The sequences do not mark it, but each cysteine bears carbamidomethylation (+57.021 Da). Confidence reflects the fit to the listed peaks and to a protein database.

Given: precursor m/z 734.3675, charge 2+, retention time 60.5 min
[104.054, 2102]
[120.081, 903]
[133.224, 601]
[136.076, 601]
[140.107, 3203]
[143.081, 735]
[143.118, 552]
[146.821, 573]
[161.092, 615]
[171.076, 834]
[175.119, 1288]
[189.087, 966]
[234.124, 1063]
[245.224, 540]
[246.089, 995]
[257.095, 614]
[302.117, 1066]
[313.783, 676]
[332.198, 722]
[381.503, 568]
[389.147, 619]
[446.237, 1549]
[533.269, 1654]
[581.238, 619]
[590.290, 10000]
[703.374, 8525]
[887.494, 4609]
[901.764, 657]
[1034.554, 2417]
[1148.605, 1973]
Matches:
- STMNFK[Propionyl]IGGATER (90%)
Formula: C62H102N18O21S | Monoisotopic mass: 1466.7188 Da | Protein match: Fumarate hydratase, mitochondrial (Fh, P97807) | Organism: Mus musculus | Precursor neutral mass: 1466.720 Da
Peak assignments: 590.290 [y6], 703.374 [y7], 887.494 [y8], 1034.554 [y9], 104.054 [Imm-M], 1148.605 [y10], 533.269 [y5], 446.237 [NFK[Propionyl] internal], 175.119 [y1], 302.117 [b3-H2O], 246.089 [MN internal], 189.087 [b2], 120.081 [Imm-F], 171.076 [b2-H2O], 332.198 [FK[Propionyl] internal], 581.238 [b5], 161.092 [a2]

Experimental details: Species of origin: Mus musculus. The study follows how protein lysine acetylation changes during differentiation of mouse 3T3-L1 preadipocytes into mature adipocytes. Cells were sampled at the start of differentiation (day 0), an intermediate stage (day 5) and a terminal stage (day 10) in triplicate, and acetylated peptides were enriched and quantified label-free. Recorded for this sample: strain: 3T3-L1; material: differentiating adipocyte cells; extract: acetyl-lysine peptide immunoaffinity enrichment. Proteolysis was carried out with trypsin. Instrument | Q Exactive HF.